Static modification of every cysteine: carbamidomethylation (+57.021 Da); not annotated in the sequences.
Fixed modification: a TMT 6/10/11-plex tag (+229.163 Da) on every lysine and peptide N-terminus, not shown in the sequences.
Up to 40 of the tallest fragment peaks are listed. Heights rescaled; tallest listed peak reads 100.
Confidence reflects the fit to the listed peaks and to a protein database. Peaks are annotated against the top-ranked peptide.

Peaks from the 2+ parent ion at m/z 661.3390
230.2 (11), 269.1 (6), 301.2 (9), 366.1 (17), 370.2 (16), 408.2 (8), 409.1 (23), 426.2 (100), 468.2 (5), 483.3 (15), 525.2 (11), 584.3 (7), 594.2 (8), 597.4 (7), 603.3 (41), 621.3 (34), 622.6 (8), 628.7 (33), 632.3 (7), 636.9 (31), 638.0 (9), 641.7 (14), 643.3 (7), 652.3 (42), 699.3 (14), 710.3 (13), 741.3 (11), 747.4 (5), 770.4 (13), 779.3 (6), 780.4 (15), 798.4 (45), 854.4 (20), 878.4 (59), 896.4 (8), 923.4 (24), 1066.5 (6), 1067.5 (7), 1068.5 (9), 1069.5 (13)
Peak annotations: y4 = 426.2 | y5 = 525.2 | y7 = 741.3 | y8 = 854.4 | b1 = 301.2 | b2 = 468.2 | b4 = 710.3 | b6 = 896.4 | y4-H2O = 408.2 | y4-NH3 = 409.1 | y6-H2O = 594.2 | y9-H3PO4 = 923.4 | b2-H3PO4 = 370.2 | b3-H3PO4 = 483.3 | b5-H3PO4 = 699.3 | b5-H2O = 779.3 | b6-H3PO4 = 798.4 | b6-H2O = 878.4 | parent-H2O^2 = 652.3
Top candidate: AS(ph)LESVPPGR
Posterior probability: 99%
Mods: phosphorylation on S2 | Calculated monoisotopic mass: 1320.6642 Da | Error: -0.5 ppm | Backbone bonds with an ion: 6 of 9 | Source protein: Tensin-1 (TNS1, Q9HBL0) | Protein positions: 907-916 | Taxon: Homo sapiens | Neutral mass: 1320.663 Da

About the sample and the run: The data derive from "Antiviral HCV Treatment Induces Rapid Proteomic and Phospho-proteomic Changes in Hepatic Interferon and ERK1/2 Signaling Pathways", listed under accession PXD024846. In terms of species, the sample is from Homo sapiens. Recorded for this sample: material: liver biopsy; clinical group: chronic hepatitis C virus infection; treatment: before and after direct-acting antiviral therapy mixed in TMT plex. For these measurements the instrument was Orbitrap Fusion. The fragment scans are low resolution (about ±0.5 m/z).